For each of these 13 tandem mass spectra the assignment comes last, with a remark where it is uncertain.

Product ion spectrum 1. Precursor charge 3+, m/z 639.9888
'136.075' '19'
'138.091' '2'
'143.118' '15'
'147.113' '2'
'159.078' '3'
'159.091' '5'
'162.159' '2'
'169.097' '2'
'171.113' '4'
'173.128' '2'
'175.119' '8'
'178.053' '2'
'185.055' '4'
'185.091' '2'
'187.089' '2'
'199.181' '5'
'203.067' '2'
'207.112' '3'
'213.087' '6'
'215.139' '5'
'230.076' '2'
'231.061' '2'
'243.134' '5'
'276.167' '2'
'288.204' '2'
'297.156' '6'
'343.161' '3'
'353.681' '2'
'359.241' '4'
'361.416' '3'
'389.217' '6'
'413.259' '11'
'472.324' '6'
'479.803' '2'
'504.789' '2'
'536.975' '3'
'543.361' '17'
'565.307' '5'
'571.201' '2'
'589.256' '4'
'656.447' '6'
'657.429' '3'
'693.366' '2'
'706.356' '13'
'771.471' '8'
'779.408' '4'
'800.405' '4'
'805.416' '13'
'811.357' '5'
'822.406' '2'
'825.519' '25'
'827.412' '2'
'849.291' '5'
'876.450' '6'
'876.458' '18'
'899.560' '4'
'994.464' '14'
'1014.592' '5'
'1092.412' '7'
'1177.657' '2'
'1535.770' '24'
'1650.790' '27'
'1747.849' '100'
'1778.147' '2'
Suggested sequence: AVPDGD[Carbamidomethyl]EYDKDIALAIR
Confidence in the match: 0.35
Runners-up: AVPDGDE[Carbamidomethyl]YDKDIALAIR (0.30); AVPD[Carbamidomethyl]GDEYDKDIALAIR (0.10)
The fragments leave the site open.
Peak annotations (top candidate):
* 136.08 = immonium Y
* 143.12 = a2
* 171.11 = b2
* 175.12 = y1
* 185.09 = internal PD-28
* 213.09 = internal PD
* 230.08 = internal GD[Carbamidomethyl]
* 288.20 = y2
* 359.24 = y3
* 472.32 = y4
* 543.36 = y5
* 571.20 = internal PDGD[Carbamidomethyl]E
* 656.45 = y6
* 771.47 = y7
* 899.56 = y8
* 1014.59 = y9
* 1177.66 = y10
* 1535.77 = y13
* 1650.79 = y14
* 1747.85 = y15

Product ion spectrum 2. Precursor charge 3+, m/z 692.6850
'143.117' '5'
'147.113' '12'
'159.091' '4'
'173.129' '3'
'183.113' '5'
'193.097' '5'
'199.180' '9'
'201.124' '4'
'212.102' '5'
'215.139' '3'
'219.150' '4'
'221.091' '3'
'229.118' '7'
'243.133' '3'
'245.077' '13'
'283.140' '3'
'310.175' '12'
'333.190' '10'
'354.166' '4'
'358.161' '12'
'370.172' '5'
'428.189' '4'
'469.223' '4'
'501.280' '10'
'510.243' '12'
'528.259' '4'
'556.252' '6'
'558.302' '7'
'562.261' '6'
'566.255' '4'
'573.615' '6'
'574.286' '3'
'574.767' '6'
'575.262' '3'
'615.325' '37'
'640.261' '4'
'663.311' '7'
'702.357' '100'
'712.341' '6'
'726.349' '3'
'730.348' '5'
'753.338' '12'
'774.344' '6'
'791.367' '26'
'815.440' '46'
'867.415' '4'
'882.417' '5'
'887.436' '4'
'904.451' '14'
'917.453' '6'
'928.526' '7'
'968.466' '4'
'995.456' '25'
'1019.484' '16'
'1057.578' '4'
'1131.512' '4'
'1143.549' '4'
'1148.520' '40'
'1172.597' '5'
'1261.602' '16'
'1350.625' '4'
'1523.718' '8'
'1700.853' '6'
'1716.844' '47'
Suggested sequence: [Carbamidomethyl]-KNDFTQIDELISGGPAWK
Confidence in the match: 0.35
Runners-up: K[Carbamidomethyl]NDFTQIDELISGGPAWK (0.20); KND[Carbamidomethyl]FTQIDELISGGPAWK (0.15)
The fragments leave the site open.
Peak annotations (top candidate):
* 147.11 = y1
* 159.09 = immonium W
* 173.13 = internal IS-28
* 183.11 = internal IS-18
* 201.12 = internal IS
* 212.10 = internal GGP
* 215.14 = internal EL-28
* 229.12 = internal ID
* 243.13 = internal EL
* 245.08 = internal DE
* 283.14 = b2-17
* 333.19 = y2
* 358.16 = internal IDE
* 501.28 = y4
* 510.24 = b8^2
* 558.30 = y5
* 562.26 = b4
* 566.26 = b9-17^2
* 574.77 = b9^2
* 615.33 = y6
* 663.31 = b5
* 702.36 = y7
* 774.34 = b6-17
* 791.37 = b6
* 815.44 = y8
* 904.45 = b7
* 928.53 = y9
* 1019.48 = b8
* 1057.58 = y10
* 1148.52 = b9
* 1172.60 = y11
* 1261.60 = b10

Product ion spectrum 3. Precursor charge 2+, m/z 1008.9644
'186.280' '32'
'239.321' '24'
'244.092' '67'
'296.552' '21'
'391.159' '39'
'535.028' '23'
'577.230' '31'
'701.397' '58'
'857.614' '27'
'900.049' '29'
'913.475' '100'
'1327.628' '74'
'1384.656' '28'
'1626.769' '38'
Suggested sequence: NEFE[Carbamidomethyl]IGENNPDGVLQER
Confidence in the match: 0.40
Peak annotations:
* 244.09 = b2
* 391.16 = b3
* 577.23 = b4
* 701.40 = y6
* 913.48 = y8
* 1327.63 = y12
* 1626.77 = y14

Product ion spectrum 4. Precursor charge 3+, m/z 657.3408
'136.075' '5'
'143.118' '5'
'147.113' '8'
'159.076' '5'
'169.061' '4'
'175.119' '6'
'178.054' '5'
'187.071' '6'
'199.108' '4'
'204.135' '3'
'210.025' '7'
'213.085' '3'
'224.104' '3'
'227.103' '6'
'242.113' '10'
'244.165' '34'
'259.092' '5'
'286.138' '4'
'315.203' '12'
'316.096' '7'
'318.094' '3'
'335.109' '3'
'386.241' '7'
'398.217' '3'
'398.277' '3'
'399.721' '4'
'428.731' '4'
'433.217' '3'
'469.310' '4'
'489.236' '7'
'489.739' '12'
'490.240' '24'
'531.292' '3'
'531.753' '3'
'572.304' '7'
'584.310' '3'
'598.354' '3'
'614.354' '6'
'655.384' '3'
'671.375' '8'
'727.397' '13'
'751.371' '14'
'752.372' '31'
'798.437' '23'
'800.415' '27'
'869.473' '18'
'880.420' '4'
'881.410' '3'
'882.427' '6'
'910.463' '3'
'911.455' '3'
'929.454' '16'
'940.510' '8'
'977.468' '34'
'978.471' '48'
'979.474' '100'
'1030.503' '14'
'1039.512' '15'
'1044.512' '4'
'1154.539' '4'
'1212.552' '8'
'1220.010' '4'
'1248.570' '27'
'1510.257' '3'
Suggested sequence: KAVVAEEAAATEEVE[Carbamidomethyl]AAPK
Confidence in the match: 0.75
Peak annotations:
* 147.11 = y1
* 244.17 = y2
* 315.20 = y3
* 386.24 = y4
* 398.28 = b4
* 399.72 = b8^2
* 469.31 = b5
* 572.30 = y5
* 598.35 = b6
* 671.38 = y6
* 727.40 = b7
* 798.44 = b8
* 800.42 = y7
* 869.47 = b9
* 911.46 = y8-18
* 929.45 = y8
* 940.51 = b10
* 1030.50 = y9

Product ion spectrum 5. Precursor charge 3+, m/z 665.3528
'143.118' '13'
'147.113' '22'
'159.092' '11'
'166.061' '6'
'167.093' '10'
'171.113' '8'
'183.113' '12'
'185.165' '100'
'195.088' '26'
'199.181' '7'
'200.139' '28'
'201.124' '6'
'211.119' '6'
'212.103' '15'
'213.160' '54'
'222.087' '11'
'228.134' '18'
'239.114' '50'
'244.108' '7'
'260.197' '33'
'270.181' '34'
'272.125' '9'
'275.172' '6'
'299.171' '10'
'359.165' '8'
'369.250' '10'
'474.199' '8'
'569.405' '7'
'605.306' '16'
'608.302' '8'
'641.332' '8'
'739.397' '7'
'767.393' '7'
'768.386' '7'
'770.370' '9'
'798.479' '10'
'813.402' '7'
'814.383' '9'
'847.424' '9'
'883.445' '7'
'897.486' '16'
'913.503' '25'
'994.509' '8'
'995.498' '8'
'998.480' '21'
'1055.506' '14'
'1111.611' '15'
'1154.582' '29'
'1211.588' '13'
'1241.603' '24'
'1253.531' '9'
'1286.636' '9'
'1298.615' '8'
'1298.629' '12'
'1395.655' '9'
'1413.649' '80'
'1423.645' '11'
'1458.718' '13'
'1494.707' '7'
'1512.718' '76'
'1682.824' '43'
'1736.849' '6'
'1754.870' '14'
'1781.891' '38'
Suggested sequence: no confident match

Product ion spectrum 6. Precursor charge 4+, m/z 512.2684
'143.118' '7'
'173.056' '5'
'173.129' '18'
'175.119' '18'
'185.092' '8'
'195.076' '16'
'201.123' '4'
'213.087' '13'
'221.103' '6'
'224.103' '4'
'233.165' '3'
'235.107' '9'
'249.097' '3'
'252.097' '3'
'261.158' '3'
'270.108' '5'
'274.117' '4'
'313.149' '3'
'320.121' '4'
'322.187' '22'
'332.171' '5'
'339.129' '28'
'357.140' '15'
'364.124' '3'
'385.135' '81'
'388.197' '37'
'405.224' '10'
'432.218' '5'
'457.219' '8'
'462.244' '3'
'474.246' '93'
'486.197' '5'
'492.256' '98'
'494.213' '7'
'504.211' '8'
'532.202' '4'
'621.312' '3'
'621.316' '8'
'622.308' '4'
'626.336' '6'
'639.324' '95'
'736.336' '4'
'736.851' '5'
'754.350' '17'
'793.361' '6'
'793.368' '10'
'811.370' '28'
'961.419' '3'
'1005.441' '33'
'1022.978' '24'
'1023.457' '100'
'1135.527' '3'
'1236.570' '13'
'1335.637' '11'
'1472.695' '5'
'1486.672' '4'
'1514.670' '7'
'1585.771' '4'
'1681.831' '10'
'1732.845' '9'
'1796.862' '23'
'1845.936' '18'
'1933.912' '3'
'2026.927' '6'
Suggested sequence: SILFLHVTGEEH[Carbamidomethyl]GLHGSR
Confidence in the match: 0.30
Runners-up: SILFLHVTGEE[Carbamidomethyl]HGLHGSR (0.15); SILFLHVTGE[Carbamidomethyl]EHGLHGSR (0.15); SILFLHVTGEEHGLH[Carbamidomethyl]GSR (0.10)
The fragments leave the site open.
Peak annotations (top candidate):
* 173.13 = a2
* 175.12 = y1
* 201.12 = b2
* 474.25 = b12^3
* 626.34 = y6
* 736.85 = y13^2
* 1135.53 = y10
* 1236.57 = y11
* 1335.64 = y12
* 1472.70 = y13
* 1585.77 = y14
* 1732.85 = y15
* 1845.94 = y16

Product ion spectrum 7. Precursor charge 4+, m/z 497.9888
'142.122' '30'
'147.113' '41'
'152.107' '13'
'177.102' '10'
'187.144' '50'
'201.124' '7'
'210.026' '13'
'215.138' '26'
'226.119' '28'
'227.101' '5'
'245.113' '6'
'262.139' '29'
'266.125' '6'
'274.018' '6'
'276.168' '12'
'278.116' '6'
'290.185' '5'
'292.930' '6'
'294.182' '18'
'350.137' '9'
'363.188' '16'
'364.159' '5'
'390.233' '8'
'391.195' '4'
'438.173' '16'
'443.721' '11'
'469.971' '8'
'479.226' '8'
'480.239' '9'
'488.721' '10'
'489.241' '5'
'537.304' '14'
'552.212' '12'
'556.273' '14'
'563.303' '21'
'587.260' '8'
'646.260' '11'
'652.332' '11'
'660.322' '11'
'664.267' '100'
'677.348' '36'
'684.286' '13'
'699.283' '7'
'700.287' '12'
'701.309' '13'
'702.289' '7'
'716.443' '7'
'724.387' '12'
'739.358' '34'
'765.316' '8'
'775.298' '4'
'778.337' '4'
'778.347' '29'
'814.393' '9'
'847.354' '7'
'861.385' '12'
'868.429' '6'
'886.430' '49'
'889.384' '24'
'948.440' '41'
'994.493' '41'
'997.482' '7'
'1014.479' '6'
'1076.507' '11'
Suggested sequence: LTPEHQGDPQFSDFKN[Deamidated]K
Confidence in the match: 0.99
Peak annotations:
* 147.11 = y1
* 187.14 = a2
* 215.14 = b2
* 245.11 = y2-17
* 262.14 = y2
* 294.18 = b3-18
* 350.14 = internal FSD
* 364.16 = internal PEH
* 390.23 = y3
* 391.20 = internal DFK
* 438.17 = internal HQGD
* 443.72 = y7^2
* 479.23 = b9-18^2
* 537.30 = y4
* 556.27 = y9^2
* 652.33 = y5
* 664.27 = internal PEHQGD
* 739.36 = y6
* 861.39 = b8-17
* 868.43 = y7-18
* 886.43 = y7
* 1014.48 = y8

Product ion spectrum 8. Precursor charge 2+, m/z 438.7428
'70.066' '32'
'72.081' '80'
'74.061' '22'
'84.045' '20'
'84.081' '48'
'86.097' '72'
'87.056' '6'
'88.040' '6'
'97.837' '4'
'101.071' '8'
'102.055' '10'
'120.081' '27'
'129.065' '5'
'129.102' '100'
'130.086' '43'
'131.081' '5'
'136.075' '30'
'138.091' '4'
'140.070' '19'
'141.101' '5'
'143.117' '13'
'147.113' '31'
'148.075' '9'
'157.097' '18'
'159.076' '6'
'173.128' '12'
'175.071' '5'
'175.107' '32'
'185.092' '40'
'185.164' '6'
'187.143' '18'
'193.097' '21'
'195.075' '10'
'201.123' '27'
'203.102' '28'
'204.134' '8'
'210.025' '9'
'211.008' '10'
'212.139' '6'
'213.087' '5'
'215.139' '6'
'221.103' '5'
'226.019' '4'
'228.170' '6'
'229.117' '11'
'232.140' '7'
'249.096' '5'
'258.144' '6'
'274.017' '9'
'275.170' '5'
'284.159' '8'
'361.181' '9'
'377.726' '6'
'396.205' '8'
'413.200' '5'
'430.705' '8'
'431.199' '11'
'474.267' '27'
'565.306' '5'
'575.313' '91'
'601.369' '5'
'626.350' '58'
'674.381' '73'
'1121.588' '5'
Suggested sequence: TTVTLE[Carbamidomethyl]R
Confidence in the match: 0.50
Peak annotations:
* 72.08 = immonium V
* 74.06 = a1
* 86.10 = immonium L/I
* 175.11 = a2
* 185.09 = b2-18
* 203.10 = b2
* 284.16 = b3-18
* 361.18 = y2
* 474.27 = y3
* 575.31 = y4
* 674.38 = y5

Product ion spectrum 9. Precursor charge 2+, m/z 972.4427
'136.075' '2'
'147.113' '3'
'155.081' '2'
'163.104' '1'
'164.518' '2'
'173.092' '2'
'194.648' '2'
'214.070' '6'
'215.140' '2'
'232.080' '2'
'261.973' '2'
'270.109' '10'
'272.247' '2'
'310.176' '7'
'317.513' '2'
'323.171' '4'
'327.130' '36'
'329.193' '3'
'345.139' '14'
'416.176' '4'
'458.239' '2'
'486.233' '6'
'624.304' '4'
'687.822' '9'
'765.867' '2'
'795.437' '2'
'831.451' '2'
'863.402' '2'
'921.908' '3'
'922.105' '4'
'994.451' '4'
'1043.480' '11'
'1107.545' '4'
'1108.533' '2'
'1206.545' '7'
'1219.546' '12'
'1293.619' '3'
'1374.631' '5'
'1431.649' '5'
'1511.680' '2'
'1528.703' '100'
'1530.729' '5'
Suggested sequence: TAS[Formyl]GAPGPAYYQQQADYK
Confidence in the match: 0.70
Runners-up: [Formyl]-TASGAPGPAYYQQQADYK (0.20)
The fragments leave the site open.
Peak annotations (top candidate):
* 136.08 = immonium Y
* 147.11 = y1
* 155.08 = b2-18
* 173.09 = b2
* 270.11 = b3-18
* 310.18 = y2
* 323.17 = internal APGP
* 327.13 = b4-18
* 345.14 = b4
* 416.18 = b5
* 486.23 = internal PGPAY
* 624.30 = y5
* 687.82 = y11^2
* 863.40 = y7-17
* 921.91 = y17^2
* 1043.48 = y8
* 1206.55 = y9
* 1374.63 = y11
* 1431.65 = y12
* 1511.68 = y13-17
* 1528.70 = y13

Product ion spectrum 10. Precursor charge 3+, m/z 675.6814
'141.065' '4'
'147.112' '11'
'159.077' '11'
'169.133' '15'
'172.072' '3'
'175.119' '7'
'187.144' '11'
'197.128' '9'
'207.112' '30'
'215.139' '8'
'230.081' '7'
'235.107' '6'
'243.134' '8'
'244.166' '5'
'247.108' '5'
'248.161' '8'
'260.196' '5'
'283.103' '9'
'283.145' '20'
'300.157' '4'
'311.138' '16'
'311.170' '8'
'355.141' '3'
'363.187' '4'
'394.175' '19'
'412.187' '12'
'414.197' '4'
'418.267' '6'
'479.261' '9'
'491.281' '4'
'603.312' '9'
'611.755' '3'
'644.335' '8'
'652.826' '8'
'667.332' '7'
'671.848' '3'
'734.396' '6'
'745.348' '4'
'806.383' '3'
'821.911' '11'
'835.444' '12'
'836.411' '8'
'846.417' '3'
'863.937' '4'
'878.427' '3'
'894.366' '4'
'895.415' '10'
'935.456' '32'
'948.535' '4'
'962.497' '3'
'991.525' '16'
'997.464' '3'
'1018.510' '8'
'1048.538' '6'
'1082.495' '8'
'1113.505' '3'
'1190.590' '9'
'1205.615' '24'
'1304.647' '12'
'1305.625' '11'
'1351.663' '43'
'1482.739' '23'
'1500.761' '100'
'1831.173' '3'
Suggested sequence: FYTIPVNGGNATE[Carbamidomethyl]IKDTK
Confidence in the match: 0.70
Peak annotations:
* 147.11 = y1
* 248.16 = y2
* 283.15 = a2
* 311.14 = b2
* 311.17 = internal PVN
* 363.19 = y3
* 394.18 = b3-18
* 412.19 = b3
* 491.28 = y4
* 652.83 = y12^2
* 835.44 = b7
* 1190.59 = y11
* 1304.65 = y12
* 1482.74 = y14-18
* 1500.76 = y14

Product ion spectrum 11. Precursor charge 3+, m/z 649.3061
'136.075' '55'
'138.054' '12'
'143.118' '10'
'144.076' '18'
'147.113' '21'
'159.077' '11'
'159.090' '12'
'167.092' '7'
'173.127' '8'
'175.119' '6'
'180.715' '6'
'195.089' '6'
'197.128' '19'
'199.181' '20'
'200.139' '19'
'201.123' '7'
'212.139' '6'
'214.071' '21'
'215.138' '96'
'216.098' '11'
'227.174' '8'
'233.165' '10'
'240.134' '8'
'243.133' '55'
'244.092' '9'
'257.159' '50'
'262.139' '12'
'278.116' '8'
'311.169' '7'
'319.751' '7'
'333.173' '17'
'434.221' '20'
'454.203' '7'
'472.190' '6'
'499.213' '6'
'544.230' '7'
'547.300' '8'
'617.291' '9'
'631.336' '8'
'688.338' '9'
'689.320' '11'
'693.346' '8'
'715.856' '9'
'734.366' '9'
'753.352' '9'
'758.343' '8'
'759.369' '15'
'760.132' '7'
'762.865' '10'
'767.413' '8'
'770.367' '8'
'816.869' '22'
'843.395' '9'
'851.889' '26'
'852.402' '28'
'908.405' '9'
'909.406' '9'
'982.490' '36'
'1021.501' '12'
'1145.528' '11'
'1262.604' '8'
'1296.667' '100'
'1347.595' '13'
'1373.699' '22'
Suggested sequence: ELADGIDSYTFD[Carbamidomethyl]ASEKK
Confidence in the match: 0.35
Runners-up: ELADGIDSYTFDASE[Carbamidomethyl]KK (0.30); ELADGIDSYTFDASEK[Carbamidomethyl]K (0.05)
The fragments leave the site open.
Peak annotations (top candidate):
* 136.08 = immonium Y
* 147.11 = y1
* 215.14 = a2
* 243.13 = b2
* 244.09 = internal ADG
* 734.37 = y6
* 759.37 = y13^2
* 816.87 = y14^2
* 843.40 = y15-18^2
* 852.40 = y15^2
* 982.49 = y8
* 1145.53 = y9
* 1347.60 = y11

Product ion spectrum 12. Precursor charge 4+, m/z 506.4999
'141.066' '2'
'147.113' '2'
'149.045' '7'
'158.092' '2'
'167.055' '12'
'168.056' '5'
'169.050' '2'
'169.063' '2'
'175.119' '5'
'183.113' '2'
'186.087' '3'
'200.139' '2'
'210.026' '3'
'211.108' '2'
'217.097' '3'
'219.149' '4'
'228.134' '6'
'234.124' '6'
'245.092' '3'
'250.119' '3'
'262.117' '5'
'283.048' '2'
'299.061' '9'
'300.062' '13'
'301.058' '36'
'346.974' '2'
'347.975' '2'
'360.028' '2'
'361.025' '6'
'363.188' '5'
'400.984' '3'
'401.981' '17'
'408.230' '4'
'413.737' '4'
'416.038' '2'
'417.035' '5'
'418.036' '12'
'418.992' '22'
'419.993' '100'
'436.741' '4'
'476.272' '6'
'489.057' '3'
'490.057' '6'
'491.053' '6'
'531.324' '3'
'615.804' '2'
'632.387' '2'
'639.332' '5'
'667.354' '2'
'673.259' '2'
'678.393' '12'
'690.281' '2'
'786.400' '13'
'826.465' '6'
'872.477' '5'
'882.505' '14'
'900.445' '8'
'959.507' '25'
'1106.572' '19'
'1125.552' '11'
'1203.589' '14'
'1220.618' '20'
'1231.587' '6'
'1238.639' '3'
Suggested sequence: ANFNENINFSGHFS[Formyl]LKR
Confidence in the match: 0.85
Peak annotations:
* 158.09 = a2
* 169.06 = b2-17
* 175.12 = y1
* 186.09 = b2
* 200.14 = y3-17^2
* 408.23 = y6^2
* 436.74 = y7^2
* 531.32 = y4
* 667.35 = y11^2
* 673.26 = b6-17
* 678.39 = y5
* 690.28 = b6
* 872.48 = y7
* 959.51 = y8
* 1106.57 = y9
* 1203.59 = y10-17
* 1220.62 = y10

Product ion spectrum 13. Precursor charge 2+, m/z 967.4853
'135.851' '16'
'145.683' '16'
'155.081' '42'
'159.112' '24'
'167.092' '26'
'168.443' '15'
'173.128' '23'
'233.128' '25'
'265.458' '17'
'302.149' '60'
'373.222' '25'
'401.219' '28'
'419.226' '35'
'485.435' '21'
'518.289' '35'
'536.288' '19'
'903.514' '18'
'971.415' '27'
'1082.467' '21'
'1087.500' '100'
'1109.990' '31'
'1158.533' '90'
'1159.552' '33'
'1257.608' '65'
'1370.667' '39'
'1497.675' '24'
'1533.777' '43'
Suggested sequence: GPFVYLVAGD[Carbamidomethyl]NPEVNASK
Confidence in the match: 0.35
Runners-up: GPFVYLVAGDNPE[Carbamidomethyl]VNASK (0.35)
The fragments leave the site open.
Peak annotations (top candidate):
* 155.08 = b2
* 302.15 = b3
* 373.22 = a4
* 401.22 = b4
* 419.23 = y4
* 518.29 = y5
* 1087.50 = y10
* 1158.53 = y11
* 1257.61 = y12
* 1370.67 = y13
* 1533.78 = y14

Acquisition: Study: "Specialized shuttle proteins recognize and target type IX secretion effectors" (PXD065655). Derived from Flavobacterium johnsoniae. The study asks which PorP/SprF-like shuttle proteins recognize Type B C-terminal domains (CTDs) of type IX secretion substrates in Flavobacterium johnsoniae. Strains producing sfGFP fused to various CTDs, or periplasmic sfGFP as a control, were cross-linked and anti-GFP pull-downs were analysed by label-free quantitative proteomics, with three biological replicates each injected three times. Digestion of the proteins employed trypsin. The measurements were made on Q Exactive Plus. These are deconvoluted peaks, so an ion of higher charge, the precursor included, can appear at its 1+ m/z.